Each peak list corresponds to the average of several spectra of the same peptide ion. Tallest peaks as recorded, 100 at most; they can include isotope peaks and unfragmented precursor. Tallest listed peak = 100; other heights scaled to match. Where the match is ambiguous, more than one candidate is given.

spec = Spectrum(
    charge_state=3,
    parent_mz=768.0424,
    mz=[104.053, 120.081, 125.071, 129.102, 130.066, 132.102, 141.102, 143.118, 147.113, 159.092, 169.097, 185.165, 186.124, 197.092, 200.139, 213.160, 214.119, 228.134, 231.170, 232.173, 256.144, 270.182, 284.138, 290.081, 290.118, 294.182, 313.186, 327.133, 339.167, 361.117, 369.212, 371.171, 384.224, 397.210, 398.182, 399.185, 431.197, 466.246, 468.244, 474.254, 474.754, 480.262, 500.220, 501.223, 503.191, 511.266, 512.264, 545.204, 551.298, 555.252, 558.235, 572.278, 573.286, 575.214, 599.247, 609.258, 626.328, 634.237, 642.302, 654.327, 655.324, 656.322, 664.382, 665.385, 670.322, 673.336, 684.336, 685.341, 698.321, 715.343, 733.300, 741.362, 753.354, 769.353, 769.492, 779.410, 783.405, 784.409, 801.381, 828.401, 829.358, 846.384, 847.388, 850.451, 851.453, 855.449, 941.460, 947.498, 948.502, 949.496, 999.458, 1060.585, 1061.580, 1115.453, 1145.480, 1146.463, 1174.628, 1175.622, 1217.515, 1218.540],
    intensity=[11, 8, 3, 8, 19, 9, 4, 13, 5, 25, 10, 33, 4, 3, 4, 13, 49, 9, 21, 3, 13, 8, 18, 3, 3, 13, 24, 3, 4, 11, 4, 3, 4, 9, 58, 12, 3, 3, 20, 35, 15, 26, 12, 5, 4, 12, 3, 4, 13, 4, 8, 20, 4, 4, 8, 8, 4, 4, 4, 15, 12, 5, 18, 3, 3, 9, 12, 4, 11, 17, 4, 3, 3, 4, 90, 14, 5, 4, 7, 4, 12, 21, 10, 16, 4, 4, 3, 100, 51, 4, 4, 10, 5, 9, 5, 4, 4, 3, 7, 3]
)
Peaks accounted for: 132.102 y(1) +L, 231.170 y(2) +V, 214.119 b(2) +VN, 313.186 b(3) +V, 384.224 b(4) +A, 572.278 b(6) +GM, 673.336 b(7) +T, 213.160 y(2)-H2O, 197.092 b(2)-NH3, 555.252 b(6)-NH3, 753.354 b(8)-NH3, 186.124 a(2), 104.053 immonium M, 232.173 y(2) iso1, 573.286 b(6) iso1
Best match: VNVAGMTPDN[+0.9840]M[+15.9949]APLC[+57.0215]EAIVAVL [fairly high]
Modifications: deamidation on N10, oxidation on M11 and carbamidomethylation on C15
Chemical formula: C98H164N24O33S3
Monoisotopic mass: 2301.1055 Da
Intensity explained: 15%
Residues the ladder does not order: V1-N2, G5-M6, P8-A20

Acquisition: Sample origin: Escherichia coli. Fragmentation was carried out by HCD.